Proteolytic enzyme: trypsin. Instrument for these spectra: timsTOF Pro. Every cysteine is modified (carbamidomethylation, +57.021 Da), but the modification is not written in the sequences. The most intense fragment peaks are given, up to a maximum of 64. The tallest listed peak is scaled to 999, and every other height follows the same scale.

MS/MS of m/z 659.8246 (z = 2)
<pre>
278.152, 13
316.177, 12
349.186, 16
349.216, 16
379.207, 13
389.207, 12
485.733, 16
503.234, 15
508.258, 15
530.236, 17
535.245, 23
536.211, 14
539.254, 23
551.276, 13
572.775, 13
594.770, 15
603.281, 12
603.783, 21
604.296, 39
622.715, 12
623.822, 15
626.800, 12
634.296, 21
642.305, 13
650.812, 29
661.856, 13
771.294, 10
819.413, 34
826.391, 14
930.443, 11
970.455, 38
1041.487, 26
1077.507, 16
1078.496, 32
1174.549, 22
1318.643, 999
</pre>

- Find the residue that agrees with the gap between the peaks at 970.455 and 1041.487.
  The difference is 71.032, which corresponds to alanine (A), residue mass 71.037.

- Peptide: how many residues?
  Residue count: 11.

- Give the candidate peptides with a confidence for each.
  LQEEQRADAMK
Estimated confidence: almost certain, 99%

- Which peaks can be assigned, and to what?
  y2 = 278.152; y3 = 349.186; y5 = 535.245; y7 = 819.413; y9 = 1077.507; y9++ = 539.254; y10++ = 603.281; b8 = 970.455; b8++ = 485.733; b9 = 1041.487; y8-H2O = 930.443; y10-NH3++ = 594.770; p-H2O++ = 650.812; p = 1318.643

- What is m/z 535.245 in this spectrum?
  At m/z 535.245 the ion is y5, which denotes the last 5 residues (ADAMK), charge 1+.

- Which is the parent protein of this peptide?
  Hbd, 3-hydroxybutyryl-CoA dehydrogenase (hbd, Q57AT5), residues 59 to 69.